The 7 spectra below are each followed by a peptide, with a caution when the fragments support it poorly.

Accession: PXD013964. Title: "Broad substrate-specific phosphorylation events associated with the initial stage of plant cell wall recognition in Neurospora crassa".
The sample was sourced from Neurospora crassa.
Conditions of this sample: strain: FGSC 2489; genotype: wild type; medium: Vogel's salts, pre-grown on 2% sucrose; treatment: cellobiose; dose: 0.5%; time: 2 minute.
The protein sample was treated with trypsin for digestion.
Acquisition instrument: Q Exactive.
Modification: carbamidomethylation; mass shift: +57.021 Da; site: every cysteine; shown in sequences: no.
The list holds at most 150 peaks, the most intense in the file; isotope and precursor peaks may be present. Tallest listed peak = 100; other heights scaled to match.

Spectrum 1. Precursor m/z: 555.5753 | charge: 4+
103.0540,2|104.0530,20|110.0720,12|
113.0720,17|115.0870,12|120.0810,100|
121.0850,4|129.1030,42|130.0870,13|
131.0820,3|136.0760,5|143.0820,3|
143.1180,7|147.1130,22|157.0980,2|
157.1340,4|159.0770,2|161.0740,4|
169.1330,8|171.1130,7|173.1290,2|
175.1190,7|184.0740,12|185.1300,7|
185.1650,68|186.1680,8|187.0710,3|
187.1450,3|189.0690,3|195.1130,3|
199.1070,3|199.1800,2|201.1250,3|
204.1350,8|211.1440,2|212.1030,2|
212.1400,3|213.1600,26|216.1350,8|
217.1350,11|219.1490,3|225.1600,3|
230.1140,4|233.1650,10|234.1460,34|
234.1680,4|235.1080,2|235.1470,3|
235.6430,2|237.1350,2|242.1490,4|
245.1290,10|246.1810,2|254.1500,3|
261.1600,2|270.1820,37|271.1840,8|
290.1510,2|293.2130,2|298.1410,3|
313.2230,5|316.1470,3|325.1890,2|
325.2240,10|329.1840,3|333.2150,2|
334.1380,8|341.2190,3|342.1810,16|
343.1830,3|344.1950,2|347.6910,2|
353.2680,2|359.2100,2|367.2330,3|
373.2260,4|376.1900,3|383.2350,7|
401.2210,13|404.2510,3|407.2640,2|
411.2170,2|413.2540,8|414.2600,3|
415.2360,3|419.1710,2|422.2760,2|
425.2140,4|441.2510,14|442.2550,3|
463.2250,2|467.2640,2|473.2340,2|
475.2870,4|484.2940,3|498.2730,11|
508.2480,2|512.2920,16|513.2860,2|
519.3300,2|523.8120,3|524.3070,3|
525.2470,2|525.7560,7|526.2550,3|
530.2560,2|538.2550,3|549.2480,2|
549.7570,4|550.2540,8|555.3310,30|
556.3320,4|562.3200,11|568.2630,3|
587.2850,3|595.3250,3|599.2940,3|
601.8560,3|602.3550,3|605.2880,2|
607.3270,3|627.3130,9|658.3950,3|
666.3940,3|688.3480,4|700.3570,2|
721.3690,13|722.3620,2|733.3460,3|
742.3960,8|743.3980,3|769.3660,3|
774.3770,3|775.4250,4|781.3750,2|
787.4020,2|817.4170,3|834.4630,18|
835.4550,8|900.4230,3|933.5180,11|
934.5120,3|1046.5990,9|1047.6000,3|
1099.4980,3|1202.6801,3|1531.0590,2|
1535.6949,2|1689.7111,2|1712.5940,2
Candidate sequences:
* AAFIDSILALGVLVLNSHHVK as its M+2 isotope (99%)
Bonds covered: 13 of 20
Fragment assignments: y1 +K 147.1130 | y2 +V 246.1810 | y3 +H 383.2350 | y5 +SH 607.3270 | y6 +N 721.3690 | y7 +L 834.4630 | y8 +V 933.5180 | y8^2+ 467.2640 | y9 +L 1046.5990 | y9^2+ 523.8120 | y11 +GV 1202.6801 | y11^2+ 601.8560 | y12^2+ +L 658.3950 | b2 +AA 143.0820 | b3 +F 290.1510 | b6 +IDS 605.2880 | y1-18 129.1030 | y1-17 130.0870 | y7-17 817.4170 | b6-18 587.2850 | b7-18 700.3570 | a2 115.0870 | ALG internal 242.1490 | LGV internal 270.1820 | IDS-18 internal 298.1410 | IDS internal 316.1470 | ALGV internal 341.2190 | immonium H 110.0720 | immonium F 120.0810 | immonium F iso1 121.0850 | LGV internal iso1 271.1840 | y11^2+ iso1 602.3550 | y9 iso1 1047.6000

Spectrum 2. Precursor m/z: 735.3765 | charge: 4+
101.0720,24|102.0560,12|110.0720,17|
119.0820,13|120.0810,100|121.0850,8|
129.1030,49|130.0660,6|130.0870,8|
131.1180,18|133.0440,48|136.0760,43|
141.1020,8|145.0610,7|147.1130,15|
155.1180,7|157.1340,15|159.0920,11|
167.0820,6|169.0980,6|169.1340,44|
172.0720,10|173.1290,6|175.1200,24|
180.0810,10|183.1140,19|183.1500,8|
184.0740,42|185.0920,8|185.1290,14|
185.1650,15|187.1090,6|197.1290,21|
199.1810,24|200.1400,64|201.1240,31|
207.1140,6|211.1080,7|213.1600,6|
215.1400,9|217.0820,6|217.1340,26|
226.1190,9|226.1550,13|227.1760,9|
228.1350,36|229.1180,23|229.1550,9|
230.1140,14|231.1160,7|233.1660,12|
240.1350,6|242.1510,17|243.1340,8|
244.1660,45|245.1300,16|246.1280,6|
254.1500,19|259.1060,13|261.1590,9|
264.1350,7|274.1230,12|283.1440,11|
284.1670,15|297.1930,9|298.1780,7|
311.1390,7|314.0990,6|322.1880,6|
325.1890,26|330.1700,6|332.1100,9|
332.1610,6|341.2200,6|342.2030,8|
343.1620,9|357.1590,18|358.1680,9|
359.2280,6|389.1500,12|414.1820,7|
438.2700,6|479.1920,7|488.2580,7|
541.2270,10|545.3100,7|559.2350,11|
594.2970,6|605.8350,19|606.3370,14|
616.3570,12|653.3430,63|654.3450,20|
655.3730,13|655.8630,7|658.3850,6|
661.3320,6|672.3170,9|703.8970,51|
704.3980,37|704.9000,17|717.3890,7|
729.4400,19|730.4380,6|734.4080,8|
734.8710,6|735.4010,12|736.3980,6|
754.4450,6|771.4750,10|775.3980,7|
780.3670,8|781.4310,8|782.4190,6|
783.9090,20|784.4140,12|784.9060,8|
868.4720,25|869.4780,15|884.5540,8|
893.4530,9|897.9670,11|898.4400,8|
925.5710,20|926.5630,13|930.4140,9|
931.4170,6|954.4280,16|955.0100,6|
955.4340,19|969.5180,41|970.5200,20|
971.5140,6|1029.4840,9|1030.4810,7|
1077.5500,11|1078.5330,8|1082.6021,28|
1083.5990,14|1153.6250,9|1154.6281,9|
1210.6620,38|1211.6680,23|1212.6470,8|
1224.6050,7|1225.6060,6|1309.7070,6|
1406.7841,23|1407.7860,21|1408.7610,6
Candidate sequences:
* NLDSELSGNVIDLCPVGALTSKPYAFR as its M+2 isotope (98%)
Bonds covered: 19 of 26
Fragment assignments: y1 +R 175.1200 | y2 +F 322.1880 | y5 +PYA 653.3430 | y6 +K 781.4310 | y7 +S 868.4720 | y8 +T 969.5180 | y9 +L 1082.6021 | y10 +A 1153.6250 | y11 +G 1210.6620 | y11^2+ 605.8350 | y12^2+ +V 655.3730 | y13 +P 1406.7841 | y13^2+ 703.8970 | y14^2+ +C 783.9090 | y16^2+ +DL 897.9670 | b2 +NL 228.1350 | b3 +D 343.1620 | b5 +SE 559.2350 | b6 +L 672.3170 | b9 +SGN 930.4140 | b10 +V 1029.4840 | y14-17^2+ 775.3980 | b2-17 211.1080 | b5-18 541.2270 | a2 200.1400 | GAL internal 242.1510 | PVG internal 254.1500 | SGN internal 259.1060 | DSE-18 internal 314.0990 | PVGA internal 325.1890 | DSE internal 332.1100 | PYA internal 332.1610 | VGAL internal 341.2200 | IDL internal 342.2030 | CPV internal 357.1590 | DLC internal 389.1500 | CPVG internal 414.1820 | PVGAL internal 438.2700 | immonium E 102.0560 | immonium F 120.0810 | immonium C(cam) 133.0440 | immonium Y 136.0760 | immonium F iso1 121.0850 | y11^2+ iso1 606.3370 | y5 iso1 654.3450 | y13^2+ iso1 704.3980 | y13^2+ iso2 704.9000 | y14^2+ iso1 784.4140 | y7 iso1 869.4780 | b9 iso1 931.4170 | y8 iso1 970.5200 | b10 iso1 1030.4810 | y9 iso1 1083.5990 | y10 iso1 1154.6281 | y11 iso1 1211.6680 | y13 iso1 1407.7860

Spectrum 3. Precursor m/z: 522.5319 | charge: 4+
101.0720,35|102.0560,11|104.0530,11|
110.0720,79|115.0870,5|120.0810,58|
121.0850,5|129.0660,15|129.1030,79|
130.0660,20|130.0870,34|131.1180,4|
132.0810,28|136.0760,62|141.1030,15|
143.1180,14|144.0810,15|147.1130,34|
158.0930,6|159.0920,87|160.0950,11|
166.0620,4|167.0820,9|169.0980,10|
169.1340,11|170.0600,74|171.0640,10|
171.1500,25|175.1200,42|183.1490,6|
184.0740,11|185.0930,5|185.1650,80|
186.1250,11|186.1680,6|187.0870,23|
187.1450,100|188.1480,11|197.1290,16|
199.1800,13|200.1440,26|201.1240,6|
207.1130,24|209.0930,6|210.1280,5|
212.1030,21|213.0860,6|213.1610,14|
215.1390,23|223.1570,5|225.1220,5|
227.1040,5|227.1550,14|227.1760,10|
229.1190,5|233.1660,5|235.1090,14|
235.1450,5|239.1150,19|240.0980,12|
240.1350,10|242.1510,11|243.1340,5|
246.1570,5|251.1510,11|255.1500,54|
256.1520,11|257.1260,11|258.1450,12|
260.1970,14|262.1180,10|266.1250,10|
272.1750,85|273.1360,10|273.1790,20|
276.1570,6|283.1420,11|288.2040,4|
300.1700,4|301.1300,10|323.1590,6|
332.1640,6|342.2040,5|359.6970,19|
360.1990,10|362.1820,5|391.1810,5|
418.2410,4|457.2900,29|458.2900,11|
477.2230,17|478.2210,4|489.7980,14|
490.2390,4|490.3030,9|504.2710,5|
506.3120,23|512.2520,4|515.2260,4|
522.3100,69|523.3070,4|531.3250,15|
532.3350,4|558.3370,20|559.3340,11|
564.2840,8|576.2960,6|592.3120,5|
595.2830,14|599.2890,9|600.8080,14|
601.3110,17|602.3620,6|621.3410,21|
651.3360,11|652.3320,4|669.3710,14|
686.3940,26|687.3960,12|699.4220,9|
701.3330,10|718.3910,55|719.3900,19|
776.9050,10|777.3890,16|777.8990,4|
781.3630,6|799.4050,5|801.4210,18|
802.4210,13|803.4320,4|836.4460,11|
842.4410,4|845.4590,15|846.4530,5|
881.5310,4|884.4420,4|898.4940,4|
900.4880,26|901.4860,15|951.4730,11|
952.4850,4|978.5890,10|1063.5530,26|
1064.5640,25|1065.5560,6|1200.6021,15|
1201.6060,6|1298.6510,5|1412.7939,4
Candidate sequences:
* VIPNAGHVSFIDGKEDFLK as its M+1 isotope (65%)
Fragment assignments: y1 +K 147.1130 | y2 +L 260.1970 | y5 +EDF 651.3360 | y7 +GK 836.4460 | y8 +D 951.4730 | y11 +SFI 1298.6510 | b2 +VI 213.1610 | b14^2+ 718.3910 | y1-18 129.1030 | y1-17 130.0870 | a2 185.1650 | immonium E 102.0560 | immonium H 110.0720 | immonium F 120.0810 | immonium F iso1 121.0850 | a2 iso1 186.1680 | y8 iso1 952.4850

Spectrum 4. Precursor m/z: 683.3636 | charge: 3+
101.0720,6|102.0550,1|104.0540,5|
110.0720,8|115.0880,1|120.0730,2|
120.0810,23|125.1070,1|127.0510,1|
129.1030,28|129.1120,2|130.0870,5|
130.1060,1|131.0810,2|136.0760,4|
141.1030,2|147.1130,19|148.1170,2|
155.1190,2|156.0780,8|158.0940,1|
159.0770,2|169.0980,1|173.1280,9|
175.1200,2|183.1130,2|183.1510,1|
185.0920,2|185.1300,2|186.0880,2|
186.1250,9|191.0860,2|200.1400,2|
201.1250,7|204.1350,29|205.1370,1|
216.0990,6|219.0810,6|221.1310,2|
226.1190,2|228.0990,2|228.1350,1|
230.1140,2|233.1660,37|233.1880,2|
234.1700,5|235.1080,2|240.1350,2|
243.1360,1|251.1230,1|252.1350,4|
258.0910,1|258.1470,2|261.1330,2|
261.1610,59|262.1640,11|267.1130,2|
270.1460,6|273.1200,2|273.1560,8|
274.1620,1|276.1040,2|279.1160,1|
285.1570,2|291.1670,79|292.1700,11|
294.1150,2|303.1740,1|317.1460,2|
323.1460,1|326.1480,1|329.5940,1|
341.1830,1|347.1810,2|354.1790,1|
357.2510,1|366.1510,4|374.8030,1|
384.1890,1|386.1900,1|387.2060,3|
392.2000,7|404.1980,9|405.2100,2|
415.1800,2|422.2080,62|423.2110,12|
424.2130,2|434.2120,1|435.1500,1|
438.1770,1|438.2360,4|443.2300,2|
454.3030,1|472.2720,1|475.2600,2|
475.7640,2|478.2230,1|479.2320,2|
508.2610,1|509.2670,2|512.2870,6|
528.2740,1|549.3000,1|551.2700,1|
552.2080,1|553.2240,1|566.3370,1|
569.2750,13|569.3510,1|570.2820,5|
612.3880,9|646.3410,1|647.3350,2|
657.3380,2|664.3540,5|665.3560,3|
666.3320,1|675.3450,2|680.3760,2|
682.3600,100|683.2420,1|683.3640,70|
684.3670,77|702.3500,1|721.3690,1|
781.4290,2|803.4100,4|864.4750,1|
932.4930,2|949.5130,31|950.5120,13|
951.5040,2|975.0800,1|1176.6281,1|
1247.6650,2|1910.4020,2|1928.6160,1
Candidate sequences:
* LSSAAGSQVANIPATNKYQK (90%)
Error: -0.4 ppm
Bonds covered: 10 of 19
Termini: one end was not made by the enzyme
Fragment assignments: y1 +K 147.1130 | y3 +YQ 438.2360 | y4 +K 566.3370 | y5 +N 680.3760 | y6 +T 781.4290 | y8 +PA 949.5130 | y8^2+ 475.2600 | y10 +NI 1176.6281 | y11 +A 1247.6650 | b2 +LS 201.1250 | b8 702.3500 | y1-18 129.1030 | y1-17 130.0870 | y2-17 258.1470 | y4-17 549.3000 | y8-17 932.4930 | b2-18 183.1130 | b3-18 270.1460 | b4-18 341.1830 | a2 173.1280 | parent^3+ 683.3640 | immonium Q 101.0720 | immonium Y 136.0760 | y1-18 iso1 130.1060 | y1 iso1 148.1170 | y8^2+ iso1 475.7640 | y8 iso1 950.5120

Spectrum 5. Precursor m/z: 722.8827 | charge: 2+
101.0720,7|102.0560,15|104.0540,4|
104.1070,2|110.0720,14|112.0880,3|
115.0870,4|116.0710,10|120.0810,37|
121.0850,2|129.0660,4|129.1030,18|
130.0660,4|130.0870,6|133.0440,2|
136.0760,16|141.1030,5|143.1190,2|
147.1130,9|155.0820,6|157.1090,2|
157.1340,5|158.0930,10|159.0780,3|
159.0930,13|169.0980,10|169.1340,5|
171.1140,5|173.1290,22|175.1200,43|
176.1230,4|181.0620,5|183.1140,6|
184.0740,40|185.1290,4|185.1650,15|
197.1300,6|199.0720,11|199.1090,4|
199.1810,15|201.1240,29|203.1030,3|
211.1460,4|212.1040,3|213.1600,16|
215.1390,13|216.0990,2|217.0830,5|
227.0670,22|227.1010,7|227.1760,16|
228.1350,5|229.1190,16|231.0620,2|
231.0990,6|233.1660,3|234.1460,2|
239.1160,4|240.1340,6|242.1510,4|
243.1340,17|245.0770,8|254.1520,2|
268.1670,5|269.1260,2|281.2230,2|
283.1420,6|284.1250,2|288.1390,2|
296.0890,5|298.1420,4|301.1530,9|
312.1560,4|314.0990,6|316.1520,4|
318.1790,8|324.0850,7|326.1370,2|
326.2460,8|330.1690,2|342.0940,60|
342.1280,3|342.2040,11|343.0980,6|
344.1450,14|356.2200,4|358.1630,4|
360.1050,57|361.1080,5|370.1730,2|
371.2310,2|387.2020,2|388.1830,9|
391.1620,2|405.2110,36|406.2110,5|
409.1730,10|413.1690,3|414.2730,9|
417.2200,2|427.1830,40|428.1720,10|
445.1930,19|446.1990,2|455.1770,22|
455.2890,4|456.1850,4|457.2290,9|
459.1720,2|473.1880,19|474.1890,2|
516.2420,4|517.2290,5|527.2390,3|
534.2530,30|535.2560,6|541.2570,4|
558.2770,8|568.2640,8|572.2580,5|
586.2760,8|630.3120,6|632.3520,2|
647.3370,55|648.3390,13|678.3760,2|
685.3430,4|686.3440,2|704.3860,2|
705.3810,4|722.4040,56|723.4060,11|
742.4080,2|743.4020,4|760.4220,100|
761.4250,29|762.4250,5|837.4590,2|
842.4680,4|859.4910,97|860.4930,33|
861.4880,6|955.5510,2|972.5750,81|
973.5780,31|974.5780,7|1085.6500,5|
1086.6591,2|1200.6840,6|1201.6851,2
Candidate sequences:
* EDDILVLLESE(+14.02)R (90%)
Error: +3.6 ppm
Bonds covered: 10 of 11
Fragment assignments: y1 +R 175.1200 | y2 +E(+14.02) 318.1790 | y3 +S 405.2110 | y4 +E 534.2530 | y5 +L 647.3370 | y6 +L 760.4220 | y7 +V 859.4910 | y8 +L 972.5750 | y9 +I 1085.6500 | y10 +D 1200.6840 | b2 +ED 245.0770 | b3 +D 360.1050 | b4 +I 473.1880 | b5 +L 586.2760 | b6 +V 685.3430 | y1-18 157.1090 | y1-17 158.0930 | y2-17 301.1530 | y3-18 387.2020 | y3-17 388.1830 | y4-18 516.2420 | y4-17 517.2290 | y5-17 630.3120 | y6-18 742.4080 | y6-17 743.4020 | y7-17 842.4680 | y8-17 955.5510 | b2-18 227.0670 | b3-18 342.0940 | b4-18 455.1770 | b5-18 568.2640 | a1 102.0560 | a2 217.0830 | a4 445.1930 | a5 558.2770 | LV-28 internal 185.1650 | IL-28 internal 199.1810 | DI-28 internal 201.1240 | SE(+14.02)-28 internal 203.1030 | LV internal 213.1600 | LE-28 internal 215.1390 | IL internal 227.1760 | DI internal 229.1190 | DD internal 231.0620 | SE(+14.02) internal 231.0990 | LE internal 243.1340 | LES-18 internal 312.1560 | ILV internal 326.2460 | LES internal 330.1690 | DIL internal 342.2040 | DDI internal 344.1450 | LLE internal 356.2200 | VLLE internal 455.2890 | DDIL internal 457.2290 | immonium R-17 112.0880 | y1 iso1 176.1230 | b3-18 iso1 343.0980 | b3 iso1 361.1080 | y3 iso1 406.2110 | a4 iso1 446.1990 | b4-18 iso1 456.1850 | b4 iso1 474.1890 | y4 iso1 535.2560 | y5 iso1 648.3390 | b6 iso1 686.3440 | y6 iso1 761.4250 | y6 iso2 762.4250 | y7 iso1 860.4930 | y8 iso1 973.5780 | y8 iso2 974.5780 | y9 iso1 1086.6591 | y10 iso1 1201.6851

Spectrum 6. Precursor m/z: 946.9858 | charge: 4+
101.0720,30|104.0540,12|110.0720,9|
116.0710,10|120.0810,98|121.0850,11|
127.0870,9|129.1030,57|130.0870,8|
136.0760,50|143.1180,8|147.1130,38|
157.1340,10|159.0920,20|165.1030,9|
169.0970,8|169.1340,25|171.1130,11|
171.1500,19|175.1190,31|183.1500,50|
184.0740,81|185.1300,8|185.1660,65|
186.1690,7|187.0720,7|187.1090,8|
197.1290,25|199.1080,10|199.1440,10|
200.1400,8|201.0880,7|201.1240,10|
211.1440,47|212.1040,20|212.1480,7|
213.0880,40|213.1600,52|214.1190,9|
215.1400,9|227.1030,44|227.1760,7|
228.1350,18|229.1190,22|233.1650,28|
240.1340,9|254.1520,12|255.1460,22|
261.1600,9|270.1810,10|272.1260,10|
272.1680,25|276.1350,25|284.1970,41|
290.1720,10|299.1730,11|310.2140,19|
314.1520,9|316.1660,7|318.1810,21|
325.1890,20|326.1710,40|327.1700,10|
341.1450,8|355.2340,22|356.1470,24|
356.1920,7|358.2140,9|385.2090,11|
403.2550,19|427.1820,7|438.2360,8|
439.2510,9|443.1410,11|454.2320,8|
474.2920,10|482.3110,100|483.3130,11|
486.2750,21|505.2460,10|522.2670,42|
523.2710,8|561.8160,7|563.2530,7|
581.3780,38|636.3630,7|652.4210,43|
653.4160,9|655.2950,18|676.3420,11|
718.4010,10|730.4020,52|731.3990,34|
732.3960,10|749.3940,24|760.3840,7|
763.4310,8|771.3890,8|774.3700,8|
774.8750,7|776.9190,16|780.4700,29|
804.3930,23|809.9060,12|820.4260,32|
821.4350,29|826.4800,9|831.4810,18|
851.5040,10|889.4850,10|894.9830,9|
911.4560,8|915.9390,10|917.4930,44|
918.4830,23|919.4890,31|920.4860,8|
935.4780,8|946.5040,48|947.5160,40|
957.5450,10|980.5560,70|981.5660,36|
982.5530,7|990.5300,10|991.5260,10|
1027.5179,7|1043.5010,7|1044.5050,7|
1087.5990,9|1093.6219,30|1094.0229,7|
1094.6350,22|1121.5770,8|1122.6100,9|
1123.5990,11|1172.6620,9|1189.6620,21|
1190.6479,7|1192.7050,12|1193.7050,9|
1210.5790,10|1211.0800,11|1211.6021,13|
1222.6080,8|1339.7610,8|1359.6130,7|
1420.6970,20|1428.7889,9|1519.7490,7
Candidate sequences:
* RYENIQLPDDDYVLVDLDKDIIDATAQAVPLPR as its M+1 isotope (90%)
Bonds covered: 13 of 32
Fragment assignments: y1 +R 175.1190 | y2 +P 272.1680 | y4 +PL 482.3110 | y5 +V 581.3780 | y6 +A 652.4210 | y7 +Q 780.4700 | y8 +A 851.5040 | b4 563.2530 | b5 +I 676.3420 | b6 +Q 804.3930 | b7 +L 917.4930 | b11 1359.6130 | b20^2+ 1210.5790 | y2-17 255.1460 | y11-17 1121.5770 | a7 889.4850 | immonium Q 101.0720 | immonium Y 136.0760 | y4 iso1 483.3130 | b20^2+ iso1 1211.0800

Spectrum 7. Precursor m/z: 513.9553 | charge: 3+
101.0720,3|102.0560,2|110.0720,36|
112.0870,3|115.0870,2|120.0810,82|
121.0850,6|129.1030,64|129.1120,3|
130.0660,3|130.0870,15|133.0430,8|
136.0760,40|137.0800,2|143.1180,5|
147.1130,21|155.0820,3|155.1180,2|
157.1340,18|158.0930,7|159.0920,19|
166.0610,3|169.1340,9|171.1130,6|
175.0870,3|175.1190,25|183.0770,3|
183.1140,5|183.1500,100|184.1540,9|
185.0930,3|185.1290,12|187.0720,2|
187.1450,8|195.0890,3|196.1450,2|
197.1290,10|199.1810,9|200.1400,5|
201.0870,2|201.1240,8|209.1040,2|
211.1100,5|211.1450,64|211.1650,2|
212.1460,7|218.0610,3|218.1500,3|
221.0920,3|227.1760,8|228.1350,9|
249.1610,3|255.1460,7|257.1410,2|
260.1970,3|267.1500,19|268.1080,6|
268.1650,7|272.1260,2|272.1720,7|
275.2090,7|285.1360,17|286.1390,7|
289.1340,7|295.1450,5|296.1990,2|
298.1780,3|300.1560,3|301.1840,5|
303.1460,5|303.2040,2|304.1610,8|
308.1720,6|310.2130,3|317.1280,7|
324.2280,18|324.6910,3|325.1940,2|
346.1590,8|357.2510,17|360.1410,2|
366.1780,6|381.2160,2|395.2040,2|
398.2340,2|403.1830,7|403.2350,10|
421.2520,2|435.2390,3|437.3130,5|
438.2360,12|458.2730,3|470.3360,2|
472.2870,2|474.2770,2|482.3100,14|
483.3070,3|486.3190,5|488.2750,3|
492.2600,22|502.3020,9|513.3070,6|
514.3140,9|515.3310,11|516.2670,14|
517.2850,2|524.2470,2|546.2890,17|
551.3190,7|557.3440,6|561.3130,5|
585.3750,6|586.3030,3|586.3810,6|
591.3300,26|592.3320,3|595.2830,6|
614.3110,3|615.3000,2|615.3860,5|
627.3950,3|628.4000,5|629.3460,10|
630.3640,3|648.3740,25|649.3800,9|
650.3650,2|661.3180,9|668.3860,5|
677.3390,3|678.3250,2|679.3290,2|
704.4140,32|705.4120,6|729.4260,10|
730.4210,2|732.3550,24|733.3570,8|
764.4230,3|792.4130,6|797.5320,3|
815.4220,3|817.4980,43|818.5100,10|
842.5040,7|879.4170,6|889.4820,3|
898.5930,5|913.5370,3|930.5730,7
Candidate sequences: not identified